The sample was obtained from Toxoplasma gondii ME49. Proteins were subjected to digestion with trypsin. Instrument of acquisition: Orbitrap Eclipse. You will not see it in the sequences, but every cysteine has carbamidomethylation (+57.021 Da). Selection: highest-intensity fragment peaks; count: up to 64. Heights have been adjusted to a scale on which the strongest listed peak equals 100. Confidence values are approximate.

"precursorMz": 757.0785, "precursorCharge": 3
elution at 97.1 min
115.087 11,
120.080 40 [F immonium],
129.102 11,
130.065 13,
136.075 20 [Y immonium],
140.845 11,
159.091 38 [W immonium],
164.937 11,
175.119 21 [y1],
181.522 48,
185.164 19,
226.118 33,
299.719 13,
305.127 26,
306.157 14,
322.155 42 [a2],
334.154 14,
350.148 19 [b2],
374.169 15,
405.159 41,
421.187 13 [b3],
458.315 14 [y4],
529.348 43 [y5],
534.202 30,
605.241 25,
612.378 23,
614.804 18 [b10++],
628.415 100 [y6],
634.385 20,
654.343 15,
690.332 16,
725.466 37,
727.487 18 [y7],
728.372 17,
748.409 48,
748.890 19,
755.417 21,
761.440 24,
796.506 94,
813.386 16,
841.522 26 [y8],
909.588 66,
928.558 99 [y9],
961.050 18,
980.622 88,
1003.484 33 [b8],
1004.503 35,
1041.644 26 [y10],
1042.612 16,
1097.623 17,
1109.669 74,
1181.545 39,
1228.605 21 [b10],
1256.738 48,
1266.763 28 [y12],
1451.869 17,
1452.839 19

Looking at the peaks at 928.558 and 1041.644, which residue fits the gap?
Observed difference: 113.086. Matching residue: leucine or isoleucine (L/I). Residue mass: 113.084.

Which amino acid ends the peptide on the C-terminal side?
It is arginine (R).

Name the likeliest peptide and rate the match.
WYAFIHGQPQISNVVAVALR
ID confidence: near certain, 99%
Next best: none close
Likely also present: CPFEAIAIINLPR [z=2] - b3 405.159, b4 534.202, b5 605.241, y6 725.466, y7 796.506, y8 909.588, y9 980.622, y10 1109.669, y11 1256.738